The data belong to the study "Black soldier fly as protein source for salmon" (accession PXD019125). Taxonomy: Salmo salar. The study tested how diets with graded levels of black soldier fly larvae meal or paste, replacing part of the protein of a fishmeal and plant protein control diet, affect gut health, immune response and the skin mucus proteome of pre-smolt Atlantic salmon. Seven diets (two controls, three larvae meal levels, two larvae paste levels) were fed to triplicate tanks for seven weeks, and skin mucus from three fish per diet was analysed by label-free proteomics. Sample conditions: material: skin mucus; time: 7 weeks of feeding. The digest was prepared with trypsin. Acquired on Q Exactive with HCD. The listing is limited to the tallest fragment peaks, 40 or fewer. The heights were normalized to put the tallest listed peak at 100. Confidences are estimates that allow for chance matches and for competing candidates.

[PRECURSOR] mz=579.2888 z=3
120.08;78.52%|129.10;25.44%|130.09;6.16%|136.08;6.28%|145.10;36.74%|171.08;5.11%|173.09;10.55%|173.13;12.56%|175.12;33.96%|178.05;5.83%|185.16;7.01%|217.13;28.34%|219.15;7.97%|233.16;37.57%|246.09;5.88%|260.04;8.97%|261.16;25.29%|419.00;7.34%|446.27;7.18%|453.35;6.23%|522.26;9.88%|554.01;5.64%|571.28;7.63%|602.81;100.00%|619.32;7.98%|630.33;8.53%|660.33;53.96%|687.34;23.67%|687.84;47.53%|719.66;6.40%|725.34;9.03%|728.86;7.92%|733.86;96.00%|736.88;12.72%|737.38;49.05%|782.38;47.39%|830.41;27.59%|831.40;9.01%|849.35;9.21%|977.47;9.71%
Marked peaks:
120.08	Imm-F
145.10	a2
173.09	b2
175.12	y1
602.81	y10^2
619.32	y5
660.33	y11^2
725.34	y12-NH3^2
733.86	y12^2
782.38	y13^2
830.41	y7
977.47	y8
Candidates:
- TAPFDARFPNTNQTR (prob. 0.99)
Modifications: none; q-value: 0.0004; Observed mass: 1734.845 Da; Order not fixed by the main ion series: T1-A2, A6-R7, P9-N10, T11-T14